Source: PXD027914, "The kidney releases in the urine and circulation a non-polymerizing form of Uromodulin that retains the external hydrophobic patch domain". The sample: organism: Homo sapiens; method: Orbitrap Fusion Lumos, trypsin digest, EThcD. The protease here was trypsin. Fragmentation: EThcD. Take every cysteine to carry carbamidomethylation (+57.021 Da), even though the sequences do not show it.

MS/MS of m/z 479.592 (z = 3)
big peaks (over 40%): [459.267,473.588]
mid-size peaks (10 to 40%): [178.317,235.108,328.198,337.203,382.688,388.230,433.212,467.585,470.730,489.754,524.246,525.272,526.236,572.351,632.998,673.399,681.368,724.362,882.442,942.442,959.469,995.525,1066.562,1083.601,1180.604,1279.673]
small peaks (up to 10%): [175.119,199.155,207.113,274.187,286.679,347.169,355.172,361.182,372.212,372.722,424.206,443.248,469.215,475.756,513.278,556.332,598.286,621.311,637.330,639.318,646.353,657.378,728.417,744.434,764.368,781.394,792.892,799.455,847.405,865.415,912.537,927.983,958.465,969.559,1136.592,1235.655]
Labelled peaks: y1+ +R = 175.119, y2+ +V = 274.187, y3+ +N = 388.230, y4+ +A = 459.267, y5+ +L = 572.351, y5++ = 286.679, y6+ +T = 673.399, y6++ = 337.203, y7+ +A = 744.434, y7++ = 372.722, z3+ +NVR = 372.212, z4+ +A = 443.248, z5+ +L = 556.332, z6+ +T = 657.378, z7+ +A = 728.417, z8+ +A = 799.455, z9+ +L = 912.537, z10+ +G = 969.559, z11+ +N = 1083.601, z13++ +AH = 646.353, b7++ = 347.169, b8+ +A = 764.368, b8++ = 382.688, b9+ +T = 865.415, b9++ = 433.212, b10++ +L = 489.754, b11++ +A = 525.272, c3+ +EAH = 355.172, c4+ +N = 469.215, c5+ +G = 526.236, c6+ +L = 639.318, c8+ +AA = 781.394, c9+ +T = 882.442, c10+ +L = 995.525, c11+ +A = 1066.562, c12+ +N = 1180.604, c13+ +V = 1279.673, y6-H2O++ = 328.198, b9-H2O+ = 847.405, b9-H2O++ = 424.206, p-H2O+++ = 473.588
Peptide call: EAHNGLAATLANVR
Probability correct: 0.99
Also possible: none close
Modified residues: none; Formula: C60H101N21O20; Observed mass: 1435.754 Da; Stretches of unproven order: A2-H3
Probably mixed in: SFSLYGER, 2+, precursor 479.74. Ions: b2+ = 235.108, y3+ = 361.182, y4+ = 524.246, b5+ = 598.286, y5+ = 637.330, y6+ = 724.362